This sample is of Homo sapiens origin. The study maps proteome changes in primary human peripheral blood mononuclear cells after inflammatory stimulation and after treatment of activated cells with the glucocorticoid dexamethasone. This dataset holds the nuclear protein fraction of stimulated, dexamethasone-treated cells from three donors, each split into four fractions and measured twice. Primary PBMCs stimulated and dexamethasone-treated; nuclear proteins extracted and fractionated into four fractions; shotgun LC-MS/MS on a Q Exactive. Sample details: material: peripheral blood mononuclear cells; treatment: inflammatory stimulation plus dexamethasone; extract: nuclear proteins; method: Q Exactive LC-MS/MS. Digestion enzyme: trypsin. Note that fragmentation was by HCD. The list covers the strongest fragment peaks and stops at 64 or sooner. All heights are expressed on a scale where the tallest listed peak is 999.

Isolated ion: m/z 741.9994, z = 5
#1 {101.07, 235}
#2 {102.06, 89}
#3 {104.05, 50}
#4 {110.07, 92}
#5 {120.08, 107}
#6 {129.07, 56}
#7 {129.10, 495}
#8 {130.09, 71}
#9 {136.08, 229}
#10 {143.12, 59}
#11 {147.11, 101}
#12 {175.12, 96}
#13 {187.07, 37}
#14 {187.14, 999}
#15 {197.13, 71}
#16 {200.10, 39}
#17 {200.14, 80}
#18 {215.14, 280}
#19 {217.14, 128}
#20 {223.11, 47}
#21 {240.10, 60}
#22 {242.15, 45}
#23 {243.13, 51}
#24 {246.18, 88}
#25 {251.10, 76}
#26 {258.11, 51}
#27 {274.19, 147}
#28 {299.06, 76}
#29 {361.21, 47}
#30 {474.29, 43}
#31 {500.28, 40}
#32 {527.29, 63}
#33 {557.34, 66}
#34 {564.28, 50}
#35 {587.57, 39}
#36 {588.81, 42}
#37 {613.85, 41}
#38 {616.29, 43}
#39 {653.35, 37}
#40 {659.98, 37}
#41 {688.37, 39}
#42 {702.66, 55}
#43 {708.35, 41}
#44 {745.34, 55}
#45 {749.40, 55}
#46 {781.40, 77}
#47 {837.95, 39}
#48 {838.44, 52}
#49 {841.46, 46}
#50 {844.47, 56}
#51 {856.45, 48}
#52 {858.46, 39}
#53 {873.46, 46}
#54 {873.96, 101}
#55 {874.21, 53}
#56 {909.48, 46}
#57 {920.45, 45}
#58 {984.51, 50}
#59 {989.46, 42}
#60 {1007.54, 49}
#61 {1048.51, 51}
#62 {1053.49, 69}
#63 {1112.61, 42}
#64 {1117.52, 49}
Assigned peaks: {"175.12": "y1 +R", "564.28": "y4 +EM(+15.99)L", "920.45": "y7 +LQD", "1048.51": "y8 +Q", "588.81": "y9++ +K", "688.37": "y11++ +AK", "781.40": "y13++ +GE", "837.95": "y14++ +L", "873.46": "y15++ +A", "215.14": "b2 +TL", "500.28": "y4-CH4SO", "856.45": "y7-CH4SO", "984.51": "y8-CH4SO", "1112.61": "y9-CH4SO", "749.40": "y13-CH4SO++", "841.46": "y15-CH4SO++", "197.13": "b2-H2O", "1007.54": "b19-H2O++", "187.14": "a2", "240.10": "int GEA-H2O", "242.15": "int ALG", "258.11": "int GEA", "101.07": "immonium Q", "102.06": "immonium E", "104.05": "immonium M", "110.07": "immonium H", "838.44": "y14++ iso1"}
Candidate: TLEGELHDLRGQVAKLEAALGEAKKQLQDEM(+15.99)LR
Chance of being right: 0.90
PTMs: oxidation on M31
Molecular formula: C158H269N47O53S
Calculated monoisotopic mass: 3704.9520 Da
Source protein: Prelamin-A/C (LMNA, P02545)
Residues: 157-189
Neutral mass: 3704.961 Da
Order taken from the database: T1-L2, E3-A18, G21-E22, A23-K24, L27-D29, E30-L32